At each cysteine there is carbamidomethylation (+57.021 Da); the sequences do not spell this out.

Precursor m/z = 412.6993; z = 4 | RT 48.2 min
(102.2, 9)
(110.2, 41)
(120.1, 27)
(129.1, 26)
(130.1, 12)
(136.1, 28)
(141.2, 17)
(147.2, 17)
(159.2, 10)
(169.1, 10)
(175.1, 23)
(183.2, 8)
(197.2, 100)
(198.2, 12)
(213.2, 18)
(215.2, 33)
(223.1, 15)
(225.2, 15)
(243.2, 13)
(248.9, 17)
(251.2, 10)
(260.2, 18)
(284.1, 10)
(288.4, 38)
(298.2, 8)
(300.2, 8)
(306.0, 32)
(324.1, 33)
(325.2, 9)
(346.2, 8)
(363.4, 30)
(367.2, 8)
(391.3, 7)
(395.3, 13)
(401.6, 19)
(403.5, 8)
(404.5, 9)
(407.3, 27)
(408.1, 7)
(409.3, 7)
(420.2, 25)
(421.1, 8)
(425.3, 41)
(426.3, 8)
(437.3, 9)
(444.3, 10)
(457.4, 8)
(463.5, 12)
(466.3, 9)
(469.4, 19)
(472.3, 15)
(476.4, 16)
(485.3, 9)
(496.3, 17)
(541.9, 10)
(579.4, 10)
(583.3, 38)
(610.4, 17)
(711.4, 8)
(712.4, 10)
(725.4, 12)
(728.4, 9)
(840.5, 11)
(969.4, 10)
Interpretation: ELGEHIEDDNAHIR
Probability: 99%
Modified residues: none | Precursor mass error: +2.0 ppm | Share of listed intensity explained: 40% | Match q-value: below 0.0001 | Neutral mass: 1646.768 Da | Order taken from the database: E1-L2, E4-H5
Peak labels: immonium H = 110.2, y1+ = 175.1, y3++ = 213.2, a2+ = 215.2, b2+ = 243.2, y2+ = 288.4, b3+ = 300.2, y5++ = 306.0, y8+++ = 324.1, y6++ = 363.4, y10+++ or y3-H2O+ = 407.3, y3+ = 425.3, y3+ isotope = 426.3, y8++ = 485.3, y4+ = 496.3, y9++ = 541.9, y5+ = 610.4, y6+ = 725.4, b13-H2O++ = 728.4, y7+ = 840.5, y8+ = 969.4

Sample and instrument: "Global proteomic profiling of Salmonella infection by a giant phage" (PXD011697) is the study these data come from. Source organism: Salmonella phage SPN3US. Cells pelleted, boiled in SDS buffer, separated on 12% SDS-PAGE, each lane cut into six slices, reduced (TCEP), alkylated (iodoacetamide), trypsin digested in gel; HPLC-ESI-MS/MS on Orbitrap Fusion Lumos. Protein digestion was performed with trypsin. MS instrument: Orbitrap Fusion Lumos. Fragment m/z values are accurate only to about 0.5.